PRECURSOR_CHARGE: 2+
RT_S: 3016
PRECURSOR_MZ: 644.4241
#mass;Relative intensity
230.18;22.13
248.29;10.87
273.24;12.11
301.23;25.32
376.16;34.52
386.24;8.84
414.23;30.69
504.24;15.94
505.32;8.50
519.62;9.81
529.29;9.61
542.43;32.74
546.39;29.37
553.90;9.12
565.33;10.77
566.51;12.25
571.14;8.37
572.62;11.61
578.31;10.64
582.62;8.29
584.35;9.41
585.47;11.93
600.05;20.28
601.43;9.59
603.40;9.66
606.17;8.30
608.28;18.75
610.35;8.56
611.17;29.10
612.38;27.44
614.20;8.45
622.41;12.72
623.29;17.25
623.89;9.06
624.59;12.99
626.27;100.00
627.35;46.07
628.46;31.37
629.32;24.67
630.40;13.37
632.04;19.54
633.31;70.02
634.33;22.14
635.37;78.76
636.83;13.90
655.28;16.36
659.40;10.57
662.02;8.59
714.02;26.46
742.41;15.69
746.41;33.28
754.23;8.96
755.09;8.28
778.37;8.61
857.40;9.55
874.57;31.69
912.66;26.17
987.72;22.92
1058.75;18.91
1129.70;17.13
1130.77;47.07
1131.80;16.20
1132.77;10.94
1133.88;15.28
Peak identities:
y1 376.16
y2 546.39
y3 659.40
y4 746.41
y5 874.57
y6 987.72
b1 301.23
b2 414.23
b3 542.43
b5 742.41
b6 912.66
y2-NH3 529.29
a1 273.24
a2 386.24
precursor-H2O 2+ 635.37
Rank 1: [TMT6plex]-AIQSLK[Acetyl]K[TMT6plex]
Confidence: near certain, 99%
Modified residues: a TMT 6/10/11-plex tag on the N-terminus, acetylation on K6 and a TMT 6/10/11-plex tag on K7
Theoretical neutral mass: 1286.8328 Da
Error: +0.7 ppm
Observed mass: 1286.834 Da
Residues whose order the peaks leave open: none

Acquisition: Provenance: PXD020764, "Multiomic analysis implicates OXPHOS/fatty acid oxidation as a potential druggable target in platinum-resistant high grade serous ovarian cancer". Species of origin: Homo sapiens. Recorded for this sample: material: cells; health: high grade serous ovarian cancer; extract: acetyl-lysine peptide enrichment (acetylome); multiplexed conditions: cell line pairs (platinum-sensitive and resistant), carboplatin 8 h, 24 h or vehicle, plus bridge channel. Protease used: trypsin. Fragmentation was carried out by CID, with Orbitrap Fusion as the instrument. MS2 resolution: low (0.5 m/z tolerance).